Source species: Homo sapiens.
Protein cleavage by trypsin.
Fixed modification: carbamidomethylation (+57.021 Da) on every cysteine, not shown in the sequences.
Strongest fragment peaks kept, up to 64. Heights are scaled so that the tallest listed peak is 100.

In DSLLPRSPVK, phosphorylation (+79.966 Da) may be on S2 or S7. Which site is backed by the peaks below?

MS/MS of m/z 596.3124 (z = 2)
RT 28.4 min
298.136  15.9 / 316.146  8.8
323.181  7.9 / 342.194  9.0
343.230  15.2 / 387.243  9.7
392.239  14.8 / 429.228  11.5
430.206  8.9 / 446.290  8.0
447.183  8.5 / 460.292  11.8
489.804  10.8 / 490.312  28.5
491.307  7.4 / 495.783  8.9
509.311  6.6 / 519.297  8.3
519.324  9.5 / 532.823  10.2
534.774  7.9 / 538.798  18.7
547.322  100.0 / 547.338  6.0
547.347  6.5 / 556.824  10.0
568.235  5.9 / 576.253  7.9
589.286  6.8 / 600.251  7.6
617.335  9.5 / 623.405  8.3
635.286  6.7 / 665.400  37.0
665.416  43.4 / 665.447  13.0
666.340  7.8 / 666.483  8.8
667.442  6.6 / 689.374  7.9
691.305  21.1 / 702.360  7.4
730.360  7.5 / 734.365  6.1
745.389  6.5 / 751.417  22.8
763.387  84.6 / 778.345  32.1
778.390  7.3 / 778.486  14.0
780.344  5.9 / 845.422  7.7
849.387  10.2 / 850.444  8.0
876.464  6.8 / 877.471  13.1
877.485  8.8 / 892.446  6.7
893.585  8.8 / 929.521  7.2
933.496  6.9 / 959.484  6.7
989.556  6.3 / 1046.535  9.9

S7 accounts for b3 at 316.146, b4 at 429.228 and y6 at 763.387, which S2 cannot do. DSLLPRS[Phospho]PVK, modified at S7.

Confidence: very strong
Peak labels: 547.322 [precursor-98^2], 763.387 [y6], 665.416 [y6-98], 751.417 [b7-98], 538.798 [y9^2], 298.136 [b3-18], 343.230 [y3], 778.486 [y7-98], 429.228 [b4], 489.804 [y9-98^2], 849.387 [b7], 316.146 [b3], 446.290 [y8-98^2], 666.340 [y5], 876.464 [y7], 745.389 [y6-18], 989.556 [y8]